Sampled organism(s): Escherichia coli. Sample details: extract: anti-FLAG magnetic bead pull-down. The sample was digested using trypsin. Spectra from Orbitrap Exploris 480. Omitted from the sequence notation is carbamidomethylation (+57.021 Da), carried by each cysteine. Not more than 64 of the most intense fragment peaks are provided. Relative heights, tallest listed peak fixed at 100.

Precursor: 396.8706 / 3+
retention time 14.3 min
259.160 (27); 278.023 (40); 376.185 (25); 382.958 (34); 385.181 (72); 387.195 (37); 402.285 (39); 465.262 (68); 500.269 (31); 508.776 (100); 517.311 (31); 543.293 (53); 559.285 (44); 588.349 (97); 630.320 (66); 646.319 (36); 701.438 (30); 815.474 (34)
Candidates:
* GDSNNLADKVR (almost certain, 99%)
PTMs: none | Precursor mass error: +0.4 ppm | Intensity explained: 53% | Bond coverage: 7 of 10 | Protein: Alanine--tRNA ligase (alaS, Q8X3W8) | Measured neutral mass: 1187.590 Da | Order not fixed by the main ion series: G1-D2, K9-R11
Fragment annotation: 402.285 = y3 | 517.311 = y4 | 259.160 = y4^2+ | 588.349 = y5 | 701.438 = y6 | 815.474 = y7 | 465.262 = y8^2+ | 508.776 = y9^2+ | 500.269 = y9-NH3^2+